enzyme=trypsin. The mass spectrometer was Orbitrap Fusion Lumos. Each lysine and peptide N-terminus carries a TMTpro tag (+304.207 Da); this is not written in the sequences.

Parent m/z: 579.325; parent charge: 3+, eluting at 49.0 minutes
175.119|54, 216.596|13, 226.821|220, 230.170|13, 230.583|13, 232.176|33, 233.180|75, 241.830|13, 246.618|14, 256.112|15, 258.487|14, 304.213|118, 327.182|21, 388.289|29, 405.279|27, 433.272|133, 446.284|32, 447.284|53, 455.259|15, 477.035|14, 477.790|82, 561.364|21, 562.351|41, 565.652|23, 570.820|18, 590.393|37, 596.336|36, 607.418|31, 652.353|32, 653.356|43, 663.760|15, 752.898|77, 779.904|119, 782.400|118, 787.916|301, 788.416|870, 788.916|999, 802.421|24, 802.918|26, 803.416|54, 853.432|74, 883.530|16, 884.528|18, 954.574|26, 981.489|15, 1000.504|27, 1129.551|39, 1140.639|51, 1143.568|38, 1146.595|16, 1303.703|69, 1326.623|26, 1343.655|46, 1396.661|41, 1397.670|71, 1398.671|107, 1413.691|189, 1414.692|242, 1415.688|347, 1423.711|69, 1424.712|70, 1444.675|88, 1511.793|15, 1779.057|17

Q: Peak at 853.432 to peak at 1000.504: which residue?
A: They sit 147.072 apart, and that matches phenylalanine (F) (residue mass 147.068).

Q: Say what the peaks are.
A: y1 175.119, y2 607.418, y2++ 304.213, y4 883.530, y5 954.574, y5++ 477.790, y7 1140.639, y7++ 570.820, y8 1303.703, y8++ 652.353, b1 433.272, b2 596.336, b3 653.356, b4 782.400, b5 853.432, b6 1000.504, b7 1129.551, y2-NH3 590.393, a1 405.279, y4 M+1 884.528

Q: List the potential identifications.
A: QYGEAFEKR
Estimated confidence: 99%

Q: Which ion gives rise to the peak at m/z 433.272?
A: For m/z 433.272, the assignment is b1: the first residue (Q), charge 1+.

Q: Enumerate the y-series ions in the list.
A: y1, y2, y4, y5, y7 and y8.

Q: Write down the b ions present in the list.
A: b1, b2, b3, b4, b5, b6 and b7.